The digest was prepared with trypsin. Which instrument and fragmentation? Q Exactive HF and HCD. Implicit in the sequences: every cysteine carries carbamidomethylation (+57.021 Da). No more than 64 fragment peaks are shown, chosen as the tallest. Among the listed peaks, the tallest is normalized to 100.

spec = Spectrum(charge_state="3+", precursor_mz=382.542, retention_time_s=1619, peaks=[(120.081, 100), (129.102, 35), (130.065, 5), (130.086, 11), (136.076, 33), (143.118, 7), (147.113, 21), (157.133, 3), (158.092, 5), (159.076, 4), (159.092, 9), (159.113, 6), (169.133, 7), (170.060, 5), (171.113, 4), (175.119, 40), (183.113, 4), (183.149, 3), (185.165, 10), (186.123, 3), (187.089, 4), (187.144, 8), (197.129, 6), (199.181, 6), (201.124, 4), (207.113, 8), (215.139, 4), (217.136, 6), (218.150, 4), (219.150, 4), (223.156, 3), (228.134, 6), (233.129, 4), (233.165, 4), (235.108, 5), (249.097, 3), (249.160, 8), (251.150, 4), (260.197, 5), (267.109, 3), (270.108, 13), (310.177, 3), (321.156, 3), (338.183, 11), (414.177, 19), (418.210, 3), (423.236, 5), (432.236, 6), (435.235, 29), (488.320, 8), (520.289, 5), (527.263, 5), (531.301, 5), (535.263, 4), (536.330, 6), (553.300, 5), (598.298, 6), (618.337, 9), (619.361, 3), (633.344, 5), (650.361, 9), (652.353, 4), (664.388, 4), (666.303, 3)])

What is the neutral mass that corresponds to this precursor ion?
1144.604 Da = 3 × (m/z − 1.00728).

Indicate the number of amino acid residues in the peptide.
It contains 9 residues.

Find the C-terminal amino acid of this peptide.
Arginine [R].

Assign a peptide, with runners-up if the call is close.
1. FEHIALPYR (firm)

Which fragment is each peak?
175.119 [y1] | 338.183 [y2] | 435.235 [y3] | 619.361 [y5] | 310.177 [y5²⁺] | 414.177 [b3] | 527.263 [b4] | 598.298 [b5] | 158.092 [y1-NH3] | 321.156 [y2-NH3] | 418.210 [y3-NH3] | 223.156 [int HI-CO] | 249.097 [int EH-H2O] | 251.150 [int HI] | 267.109 [int EH] | 120.081 [Imm-F] | 136.076 [Imm-Y]

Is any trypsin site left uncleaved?
None were missed.

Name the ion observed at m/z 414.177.
The ion b3 accounts for m/z 414.177: the first 3 residues (FEH), charge 1+.

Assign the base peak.
The signal at m/z 120.081 is annotated Imm-F: the immonium ion of phenylalanine.

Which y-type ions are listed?
y1, y2, y3 and y5.